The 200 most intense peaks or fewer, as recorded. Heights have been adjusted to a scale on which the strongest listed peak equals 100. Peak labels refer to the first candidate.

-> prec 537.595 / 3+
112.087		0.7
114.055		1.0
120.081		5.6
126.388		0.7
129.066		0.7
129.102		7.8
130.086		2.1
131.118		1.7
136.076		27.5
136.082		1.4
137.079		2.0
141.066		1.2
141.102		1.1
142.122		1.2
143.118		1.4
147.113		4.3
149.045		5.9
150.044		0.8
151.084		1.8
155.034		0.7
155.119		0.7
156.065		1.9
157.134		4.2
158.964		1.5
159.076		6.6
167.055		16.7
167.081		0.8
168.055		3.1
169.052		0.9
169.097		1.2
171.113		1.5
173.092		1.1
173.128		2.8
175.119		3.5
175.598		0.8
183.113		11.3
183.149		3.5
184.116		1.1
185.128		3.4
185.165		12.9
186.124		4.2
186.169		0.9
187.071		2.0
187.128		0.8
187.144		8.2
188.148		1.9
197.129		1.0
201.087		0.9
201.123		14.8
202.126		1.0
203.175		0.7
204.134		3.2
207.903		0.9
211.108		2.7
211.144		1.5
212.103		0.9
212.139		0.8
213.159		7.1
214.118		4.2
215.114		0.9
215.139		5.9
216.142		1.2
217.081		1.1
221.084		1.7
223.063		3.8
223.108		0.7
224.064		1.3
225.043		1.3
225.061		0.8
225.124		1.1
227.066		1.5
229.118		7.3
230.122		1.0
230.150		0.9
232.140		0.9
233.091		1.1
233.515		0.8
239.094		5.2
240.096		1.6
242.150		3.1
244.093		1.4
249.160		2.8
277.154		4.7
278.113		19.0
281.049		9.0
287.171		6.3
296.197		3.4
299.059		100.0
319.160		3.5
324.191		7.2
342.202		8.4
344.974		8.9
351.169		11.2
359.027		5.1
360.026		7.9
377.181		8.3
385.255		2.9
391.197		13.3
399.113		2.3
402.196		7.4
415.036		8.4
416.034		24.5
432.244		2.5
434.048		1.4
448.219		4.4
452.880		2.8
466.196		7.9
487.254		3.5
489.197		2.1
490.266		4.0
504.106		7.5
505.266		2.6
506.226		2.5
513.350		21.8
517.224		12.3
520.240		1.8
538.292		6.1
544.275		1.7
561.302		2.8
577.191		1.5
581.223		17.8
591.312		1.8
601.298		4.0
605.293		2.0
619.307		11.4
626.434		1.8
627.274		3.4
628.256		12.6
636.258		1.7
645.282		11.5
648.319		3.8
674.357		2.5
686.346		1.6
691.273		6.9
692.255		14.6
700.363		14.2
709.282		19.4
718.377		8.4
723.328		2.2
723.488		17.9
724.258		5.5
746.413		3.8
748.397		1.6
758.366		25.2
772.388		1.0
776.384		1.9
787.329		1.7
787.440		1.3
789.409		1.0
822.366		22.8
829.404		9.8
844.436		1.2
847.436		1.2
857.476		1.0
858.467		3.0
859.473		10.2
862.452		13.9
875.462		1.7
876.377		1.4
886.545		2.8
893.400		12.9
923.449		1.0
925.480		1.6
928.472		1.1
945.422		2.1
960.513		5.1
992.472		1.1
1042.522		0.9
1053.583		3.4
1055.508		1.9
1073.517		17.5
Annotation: 136.076 = imm. Y, 758.366 = y7-CH4SO+, 822.366 = y7+, 709.282 = y6+, 581.223 = y5+, 201.123 = a2+, 692.255 = y6-NH3+, 700.363 = b6-H2O+, 391.197 = IYN internal, 893.400 = y8+, 517.224 = y5-CH4SO+, 645.282 = y6-CH4SO+, 619.307 = b5+, 351.169 = y3+, 829.404 = y8-CH4SO+, 342.202 = b3+, 718.377 = b6+, 377.181 = YNV internal, 466.196 = y4+, 129.102 = y1-H2O+, 402.196 = y4-CH4SO+, 229.118 = b2+, 324.191 = b3-H2O+, 691.273 = y6-H2O+, 287.171 = y3-CH4SO+, 448.219 = YNVA internal, 147.113 = y1+, 490.266 = VIYN internal, 601.298 = b5-H2O+, 487.254 = b4-H2O+, 211.108 = b2-H2O+, 505.266 = b4+, 130.086 = y1-NH3+, 137.079 = imm. Y isotope, 591.312 = a5+, 876.377 = y8-NH3+, 928.472 = y9-CH4SO+, 992.472 = y9+, 230.122 = b2+ isotope, 789.409 = b7+, 772.388 = b7-NH3+, 202.126 = a2+ isotope, 230.150 = y2-CH4SO+, 1042.522 = y10-CH4SO+
Peptide: EVIYNVALQDDGM(+15.99)K (confidence 0.99)
Mods: oxidation on M13; Formula: C69H111N17O25S; Monoisotopic mass: 1609.7658 Da; Protein match: Uncharacterized protein (NCAV_1162, A0A2K5ARU7); Residues: 107-120

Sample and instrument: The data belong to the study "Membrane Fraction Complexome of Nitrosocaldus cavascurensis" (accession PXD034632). Sample origin: Candidatus Nitrosocaldus cavascurensis. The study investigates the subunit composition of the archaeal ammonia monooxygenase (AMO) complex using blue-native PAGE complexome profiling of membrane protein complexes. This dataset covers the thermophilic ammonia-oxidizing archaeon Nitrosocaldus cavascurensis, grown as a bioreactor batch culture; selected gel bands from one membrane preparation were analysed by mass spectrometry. Sample details: material: cell membrane fraction; medium: freshwater medium with 1 mM ammonium chloride and 1 mM pyruvate; setting: bioreactor batch culture at 68 °C, pH 7.0; extract: n-dodecyl-beta-D-maltoside solubilized membrane proteins, blue-native PAGE gel bands. The peptides come from proteins digested with trypsin. Spectra from Q Exactive HF. Note that fragments of known charge are reported as if singly charged.